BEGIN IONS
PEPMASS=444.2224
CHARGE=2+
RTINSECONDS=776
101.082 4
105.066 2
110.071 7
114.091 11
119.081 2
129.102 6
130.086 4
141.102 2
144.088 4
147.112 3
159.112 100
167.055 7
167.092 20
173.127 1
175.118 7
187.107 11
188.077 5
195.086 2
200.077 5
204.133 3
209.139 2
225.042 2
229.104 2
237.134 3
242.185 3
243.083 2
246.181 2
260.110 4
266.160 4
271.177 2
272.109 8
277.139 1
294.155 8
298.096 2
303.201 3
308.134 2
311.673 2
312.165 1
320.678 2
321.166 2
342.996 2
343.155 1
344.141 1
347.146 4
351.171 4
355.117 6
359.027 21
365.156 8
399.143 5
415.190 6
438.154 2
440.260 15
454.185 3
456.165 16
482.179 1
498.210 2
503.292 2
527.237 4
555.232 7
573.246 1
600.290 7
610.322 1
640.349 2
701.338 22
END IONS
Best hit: SVTC(cam)H(cam)VK (confidence 0.70)
Matched peaks:
110.07: imm(H)
129.10: y1-H2O
130.09: y1-NH3
147.11: y1
159.11: a2
187.11: b2
246.18: y2
266.16: internal-H(cam)V-CO
294.16: internal-H(cam)V
351.17: y5 2+
355.12: internal-C(cam)H(cam)
438.15: internal-TC(cam)H(cam)-H2O
440.26: y3
454.19: internal-C(cam)H(cam)V
456.17: internal-TC(cam)H(cam)
555.23: internal-VTC(cam)H(cam)
600.29: y4
701.34: y5

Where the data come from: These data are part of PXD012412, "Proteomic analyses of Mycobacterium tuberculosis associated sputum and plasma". Species listed for the study: Mycobacterium tuberculosis and Homo sapiens. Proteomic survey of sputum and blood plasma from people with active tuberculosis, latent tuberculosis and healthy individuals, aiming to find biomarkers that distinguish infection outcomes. The sample: extract: FASP tryptic digest. The protease used was trypsin. Data were collected with HCD fragmentation on Q Exactive.